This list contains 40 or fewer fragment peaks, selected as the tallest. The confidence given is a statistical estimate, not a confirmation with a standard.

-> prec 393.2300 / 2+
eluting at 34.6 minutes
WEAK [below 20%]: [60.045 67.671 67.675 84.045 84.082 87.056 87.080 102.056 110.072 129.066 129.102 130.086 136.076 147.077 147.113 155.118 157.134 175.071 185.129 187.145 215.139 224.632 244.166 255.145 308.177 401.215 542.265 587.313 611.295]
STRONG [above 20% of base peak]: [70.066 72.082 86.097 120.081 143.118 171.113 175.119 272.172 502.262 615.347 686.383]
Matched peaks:
m/z 70.066: immonium P
m/z 72.082: immonium V
m/z 84.045: immonium E-H2O
m/z 86.097: immonium L/I
m/z 102.056: immonium E
m/z 143.118: a2
m/z 157.134: AI-CO internal
m/z 171.113: b2
m/z 175.119: y1
m/z 185.129: AI internal
m/z 187.145: IT-CO internal
m/z 215.139: IT internal
m/z 255.145: y2-NH3
m/z 272.172: y2
m/z 308.177: y5 2+
m/z 401.215: y3
m/z 502.262: y4
m/z 615.347: y5
m/z 686.383: y6
Rank 1: VAITEPR - fairly confident, 90%
PTMs: none | Precursor neutral mass: 784.445 Da | Stretches of unproven order: none

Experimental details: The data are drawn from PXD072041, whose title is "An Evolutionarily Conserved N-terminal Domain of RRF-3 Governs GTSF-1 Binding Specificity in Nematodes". The study covers Caenorhabditis briggsae and Pristionchus pacificus. Sample conditions: material: whole animals (gravid adults); genotype: wild type; treatment: IgG control (rabbit IgG); time: adult; extract: immunoprecipitation. Digest: trypsin. How were the spectra acquired? On Q Exactive Plus, using HCD.